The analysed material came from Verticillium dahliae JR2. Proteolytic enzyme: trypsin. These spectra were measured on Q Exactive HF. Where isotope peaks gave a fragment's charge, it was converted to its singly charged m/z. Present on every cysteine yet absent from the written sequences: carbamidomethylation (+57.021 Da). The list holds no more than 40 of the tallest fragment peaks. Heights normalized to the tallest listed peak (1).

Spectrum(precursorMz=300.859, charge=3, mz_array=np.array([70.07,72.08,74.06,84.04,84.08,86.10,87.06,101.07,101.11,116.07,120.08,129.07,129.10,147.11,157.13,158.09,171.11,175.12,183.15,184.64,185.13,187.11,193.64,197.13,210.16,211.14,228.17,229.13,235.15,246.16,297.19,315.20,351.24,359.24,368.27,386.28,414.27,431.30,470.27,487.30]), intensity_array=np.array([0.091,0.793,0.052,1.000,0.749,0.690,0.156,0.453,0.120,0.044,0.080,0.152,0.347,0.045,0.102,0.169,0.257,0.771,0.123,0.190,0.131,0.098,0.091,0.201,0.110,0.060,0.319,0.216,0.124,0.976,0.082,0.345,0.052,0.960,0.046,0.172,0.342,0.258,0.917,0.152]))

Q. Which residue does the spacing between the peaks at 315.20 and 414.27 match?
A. The spacing comes out at 99.07. That corresponds to valine (V), residue mass 99.07.

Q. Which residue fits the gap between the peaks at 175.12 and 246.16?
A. Spacing 71.04 -> alanine (A), residue mass 71.04.

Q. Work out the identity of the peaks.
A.
V immonium: 72.08
Q-NH3 immonium: 84.04
K-NH3 immonium: 84.08
L/I immonium: 86.10
Q immonium: 101.07
a1: 101.11
int LA-CO: 157.13
y1-NH3: 158.09
y1: 175.12
int LA: 185.13
int VS: 187.11
b2-H2O: 210.16
b2-NH3: 211.14
b2: 228.17
y2-NH3: 229.13
y2: 246.16
b3-H2O: 297.19
b3: 315.20
y3: 359.24
a4: 386.28
b4: 414.27
y4-NH3: 470.27
y4: 487.30

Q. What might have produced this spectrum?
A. KVSVQLAR
Certainty: 0.99
Could also be: none close